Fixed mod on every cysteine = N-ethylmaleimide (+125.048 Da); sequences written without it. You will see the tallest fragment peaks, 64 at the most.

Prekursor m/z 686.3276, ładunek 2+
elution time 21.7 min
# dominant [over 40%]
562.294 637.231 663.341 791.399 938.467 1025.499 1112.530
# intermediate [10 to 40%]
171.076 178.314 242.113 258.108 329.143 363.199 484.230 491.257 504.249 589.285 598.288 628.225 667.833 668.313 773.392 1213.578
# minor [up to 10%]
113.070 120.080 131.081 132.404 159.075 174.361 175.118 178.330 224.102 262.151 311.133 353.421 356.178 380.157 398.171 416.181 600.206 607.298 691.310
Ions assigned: 175.118 (y1 +R); 262.151 (y2 +S); 363.199 (y3 +T); 491.257 (y4 +Q); 562.294 (y5 +A); 663.341 (y6 +T); 791.399 (y7 +Q); 938.467 (y8 +F); 1025.499 (y9 +S); 1112.530 (y10 +S); 1213.578 (y11 +T); 607.298 (y11++); 159.075 (b2 +AS); 773.392 (y7-H2O); 504.249 (y9-H2O++); 598.288 (y11-H2O++); 242.113 (b3-H2O); 329.143 (b4-H2O); 416.181 (b5-H2O); 691.310 (b7-H2O); 131.081 (a2); 120.080 (imm F)
Shortlist: {"ASTSSFQTAQTSR": "99%"}
Modified residues: none
Elemental formula: C55H90N18O23
Error: -1.4 ppm
Intensity explained: 72%
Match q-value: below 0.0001
Observed mass: 1370.641 Da
Specificity: one end was not made by the enzyme
Stretches of unproven order: A1-S2

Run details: Species listed for the study: Yarrowia lipolytica and Rhodotorula toruloides. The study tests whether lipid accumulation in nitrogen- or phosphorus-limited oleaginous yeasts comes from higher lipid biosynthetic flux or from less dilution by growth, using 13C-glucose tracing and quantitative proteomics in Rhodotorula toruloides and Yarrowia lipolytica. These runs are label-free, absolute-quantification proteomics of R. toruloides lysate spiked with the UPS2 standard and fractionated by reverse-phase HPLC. The sample: strain: IFO0880; material: cells; method: label-free data-dependent acquisition, Orbitrap Fusion Lumos. Cleavage enzyme: trypsin. For these spectra the fragmentation method was HCD.